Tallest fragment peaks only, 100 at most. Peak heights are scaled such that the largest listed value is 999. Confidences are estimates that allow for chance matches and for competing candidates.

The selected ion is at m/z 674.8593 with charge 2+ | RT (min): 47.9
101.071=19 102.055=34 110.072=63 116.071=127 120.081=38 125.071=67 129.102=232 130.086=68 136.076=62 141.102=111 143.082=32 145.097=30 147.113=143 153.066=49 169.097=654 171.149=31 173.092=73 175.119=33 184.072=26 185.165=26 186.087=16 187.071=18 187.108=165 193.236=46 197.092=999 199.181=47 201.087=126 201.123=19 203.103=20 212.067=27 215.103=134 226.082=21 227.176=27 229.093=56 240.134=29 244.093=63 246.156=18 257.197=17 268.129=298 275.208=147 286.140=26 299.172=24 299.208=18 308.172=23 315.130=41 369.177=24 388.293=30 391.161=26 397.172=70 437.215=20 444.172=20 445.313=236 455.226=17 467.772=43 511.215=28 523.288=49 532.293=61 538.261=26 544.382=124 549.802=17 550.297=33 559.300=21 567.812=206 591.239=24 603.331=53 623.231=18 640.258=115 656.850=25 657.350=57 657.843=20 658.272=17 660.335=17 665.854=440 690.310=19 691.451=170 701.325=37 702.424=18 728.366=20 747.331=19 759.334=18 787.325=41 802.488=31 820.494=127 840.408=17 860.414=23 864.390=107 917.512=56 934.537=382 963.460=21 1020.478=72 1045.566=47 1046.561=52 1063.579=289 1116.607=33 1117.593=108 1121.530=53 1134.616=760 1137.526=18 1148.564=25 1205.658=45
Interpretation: [+42.0106]-TAAENEFVGLKK (confidence 0.99)
Molecular formula: C60H97N15O20
Precursor error: +0.5 ppm
Intensity explained: 74%
Protein match: Keratin, type II cytoskeletal 2 oral (KRT76, Q01546)
Location: 281-292
Protein's organism: Homo sapiens
Residues the ladder does not order: none
Peak annotations:
102.055: imm E
116.071: a1
120.081: imm F
129.102: y1-H2O
130.086: y1-NH3
143.082: int(AA)
147.113: y1
173.092: int(AE-CO)
187.108: a2
197.092: b2-H2O
201.087: int(AE)
215.103: b2
226.082: int(EN-H2O)
244.093: int(EN)
257.197: y2-H2O
268.129: b3-H2O
275.208: y2
286.140: b3
299.208: int(GLK)
315.130: int(AEN)
388.293: y3
391.161: int(NEF)
397.172: b4-H2O
444.172: int(AENE)
445.313: y4
467.772: y8++
511.215: b5-H2O
523.288: y9-H2O++
532.293: y9++
544.382: y5
559.300: y10-NH3++
567.812: y10++
603.331: y11++
640.258: b6-H2O
658.272: b6
665.854: parent-H2O++
691.451: y6
787.325: b7-H2O
802.488: y7-H2O
820.494: y7
917.512: y8-NH3
934.537: y8
1045.566: y9-H2O
1046.561: y9-NH3
1063.579: y9
1116.607: y10-H2O
1117.593: y10-NH3
1134.616: y10
1205.658: y11

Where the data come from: Sample from Homo sapiens. Proteins were cut into peptides with trypsin. These are HCD spectra.